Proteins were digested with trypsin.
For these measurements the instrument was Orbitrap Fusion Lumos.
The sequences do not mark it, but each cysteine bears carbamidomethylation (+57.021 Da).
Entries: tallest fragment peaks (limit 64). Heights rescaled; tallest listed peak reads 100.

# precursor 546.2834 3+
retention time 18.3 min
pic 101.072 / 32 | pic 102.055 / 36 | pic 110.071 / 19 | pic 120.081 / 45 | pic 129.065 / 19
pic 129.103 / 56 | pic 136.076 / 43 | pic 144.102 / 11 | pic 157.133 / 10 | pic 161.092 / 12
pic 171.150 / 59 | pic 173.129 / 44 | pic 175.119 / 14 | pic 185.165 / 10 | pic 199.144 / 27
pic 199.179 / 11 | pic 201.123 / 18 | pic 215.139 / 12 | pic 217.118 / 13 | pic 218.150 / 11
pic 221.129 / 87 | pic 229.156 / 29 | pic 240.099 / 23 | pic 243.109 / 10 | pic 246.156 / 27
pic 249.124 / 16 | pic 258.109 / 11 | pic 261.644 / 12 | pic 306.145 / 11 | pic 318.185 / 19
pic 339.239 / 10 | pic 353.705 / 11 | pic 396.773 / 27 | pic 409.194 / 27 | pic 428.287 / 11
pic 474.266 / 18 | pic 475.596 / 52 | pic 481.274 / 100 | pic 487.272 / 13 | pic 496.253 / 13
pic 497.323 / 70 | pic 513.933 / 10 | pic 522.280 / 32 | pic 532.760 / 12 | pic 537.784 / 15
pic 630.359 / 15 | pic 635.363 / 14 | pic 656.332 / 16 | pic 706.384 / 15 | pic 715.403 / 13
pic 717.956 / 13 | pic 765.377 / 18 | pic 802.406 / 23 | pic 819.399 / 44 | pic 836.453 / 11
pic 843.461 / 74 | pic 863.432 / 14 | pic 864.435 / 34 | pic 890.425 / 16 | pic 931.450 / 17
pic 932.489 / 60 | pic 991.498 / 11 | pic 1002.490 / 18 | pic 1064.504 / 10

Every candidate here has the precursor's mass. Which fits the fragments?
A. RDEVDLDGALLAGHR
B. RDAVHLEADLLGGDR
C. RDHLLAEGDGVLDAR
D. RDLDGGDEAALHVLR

Answer: C, RDHLLAEGDGVLDAR. Matches among the b and y ions: 1 for A, 2 for B, 15 for C and 1 for D.

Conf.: secure
Explained peaks: 175.12 [y1], 246.16 [y2], 474.27 [y4], 630.36 [y6], 802.41 [y8], 931.45 [y9], 1002.49 [y10], 409.19 [b3], 522.28 [b4], 261.64 [b4^2], 635.36 [b5], 318.19 [b5^2], 353.71 [b6^2], 1064.50 [b10], 532.76 [b10^2], 102.06 [immonium E], 110.07 [immonium H]